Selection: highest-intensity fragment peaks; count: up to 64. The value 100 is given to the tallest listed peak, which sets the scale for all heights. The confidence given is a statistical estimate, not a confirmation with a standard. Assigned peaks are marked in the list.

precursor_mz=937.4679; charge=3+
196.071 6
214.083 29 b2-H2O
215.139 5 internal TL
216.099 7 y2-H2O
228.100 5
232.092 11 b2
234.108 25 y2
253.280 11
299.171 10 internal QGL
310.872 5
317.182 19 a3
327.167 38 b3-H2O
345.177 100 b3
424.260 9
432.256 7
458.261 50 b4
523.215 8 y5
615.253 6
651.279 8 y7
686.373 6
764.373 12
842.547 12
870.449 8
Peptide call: [+43.0058]-STLITDGSTPVNLFSTAQGLIGAMGTSQ, 0.40
Observed mass: 2809.382 Da

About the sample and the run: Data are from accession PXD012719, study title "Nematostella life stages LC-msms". The biological source of the sample is Nematostella vectensis. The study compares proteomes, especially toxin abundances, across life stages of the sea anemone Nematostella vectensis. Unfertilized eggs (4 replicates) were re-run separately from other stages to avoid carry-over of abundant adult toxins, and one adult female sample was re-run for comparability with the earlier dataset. For digestion, trypsin was used. The spectra were recorded on Q Exactive. Where isotope peaks gave a fragment's charge, it was converted to its singly charged m/z.